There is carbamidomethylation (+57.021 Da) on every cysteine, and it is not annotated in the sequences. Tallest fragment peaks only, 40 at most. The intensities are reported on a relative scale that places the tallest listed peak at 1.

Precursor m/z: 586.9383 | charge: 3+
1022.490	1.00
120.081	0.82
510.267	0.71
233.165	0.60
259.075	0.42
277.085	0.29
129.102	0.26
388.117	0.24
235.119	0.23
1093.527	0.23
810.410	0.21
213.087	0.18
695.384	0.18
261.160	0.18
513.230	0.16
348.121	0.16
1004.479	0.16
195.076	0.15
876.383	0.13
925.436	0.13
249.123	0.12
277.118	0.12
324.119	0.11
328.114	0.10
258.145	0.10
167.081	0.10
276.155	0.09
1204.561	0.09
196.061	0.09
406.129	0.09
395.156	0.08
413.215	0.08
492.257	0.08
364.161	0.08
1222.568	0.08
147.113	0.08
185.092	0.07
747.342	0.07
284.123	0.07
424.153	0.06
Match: IFEM(+15.99)EAPDDGKPHEK
Match probability: 0.99
Explained intensity: 91%
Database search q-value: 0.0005
Neutral mass: 1757.793 Da
Stretches of unproven order: I1-F2, E3-M4, G10-K11
Peak assignments:
* 147.113 = y1
* 276.155 = y2
* 413.215 = y3
* 510.267 = y4
* 695.384 = y6
* 810.410 = y7
* 925.436 = y8
* 1022.490 = y9
* 1093.527 = y10
* 1222.568 = y11
* 261.160 = b2
* 129.102 = y1-H2O
* 258.145 = y2-H2O
* 492.257 = y4-H2O
* 1004.479 = y9-H2O
* 1204.561 = y11-H2O
* 233.165 = a2
* 185.092 = internal-PD-CO
* 213.087 = internal-PD
* 235.119 = internal-PH
* 249.123 = internal-FE-CO
* 259.075 = internal-EM(+15.99)-H2O
* 277.085 = internal-EM(+15.99)
* 277.118 = internal-FE
* 284.123 = internal-APD
* 328.114 = internal-PDD
* 348.121 = internal-M(+15.99)EA
* 364.161 = internal-PHE
* 388.117 = internal-EM(+15.99)E-H2O
* 406.129 = internal-EM(+15.99)E
* 424.153 = internal-FEM(+15.99)
* 513.230 = internal-PDDGK
* 120.081 = immonium F

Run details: The study covers Spodoptera frugiperda and Trichoplusia ni. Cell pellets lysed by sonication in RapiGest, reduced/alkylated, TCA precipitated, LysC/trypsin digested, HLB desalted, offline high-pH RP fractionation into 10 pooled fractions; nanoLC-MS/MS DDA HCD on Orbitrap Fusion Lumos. Conditions of this sample: strain: Sf21; material: cells; extract: tryptic peptides, high pH reversed-phase prefractionated; method: MaxQuant Andromeda peak list, HCD FTMS. Digestion of the proteins employed trypsin. Peaks come from MaxQuant's processed lists, in which most multiply charged fragments are given as 1+.